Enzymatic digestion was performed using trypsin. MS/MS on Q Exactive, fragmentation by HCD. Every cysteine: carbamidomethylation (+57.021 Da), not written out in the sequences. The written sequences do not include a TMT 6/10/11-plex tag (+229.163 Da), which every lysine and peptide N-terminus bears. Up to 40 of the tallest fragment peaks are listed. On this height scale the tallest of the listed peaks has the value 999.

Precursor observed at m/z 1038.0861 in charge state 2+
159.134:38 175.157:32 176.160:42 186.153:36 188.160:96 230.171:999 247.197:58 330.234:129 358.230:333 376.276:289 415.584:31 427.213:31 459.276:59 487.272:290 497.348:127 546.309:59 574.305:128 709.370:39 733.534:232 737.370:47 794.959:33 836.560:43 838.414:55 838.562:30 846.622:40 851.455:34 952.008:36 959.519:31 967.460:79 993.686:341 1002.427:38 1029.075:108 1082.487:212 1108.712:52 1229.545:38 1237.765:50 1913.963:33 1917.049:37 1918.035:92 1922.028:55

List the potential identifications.
QESYTEDFIKK
Certainty: very high
Next best: none found

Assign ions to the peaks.
230.171 whole tag; 330.234 a1; 358.230 b1; 376.276 y1; 459.276 a2; 487.272 b2; 546.309 a3; 574.305 b3; 709.370 a4; 733.534 y2; 737.370 b4; 794.959 y9(2+); 838.414 b5; 846.622 y3; 967.460 b6; 993.686 y4; 1029.075 precursor-H2O(2+); 1082.487 b7; 1108.712 y5; 1229.545 b8; 1237.765 y6

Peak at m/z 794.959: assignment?
m/z 794.959 is labelled y9(2+), which refers to the last 9 residues (SYTEDFIKK), charge 2+.

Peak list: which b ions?
b1, b2, b3, b4, b5, b6, b7 and b8.

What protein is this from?
Small ribosomal subunit protein uS9m (Mrps9, Q9D7N3), residues 66 to 76.

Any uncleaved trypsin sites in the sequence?
Cleavage was missed after K10, for a total of 1.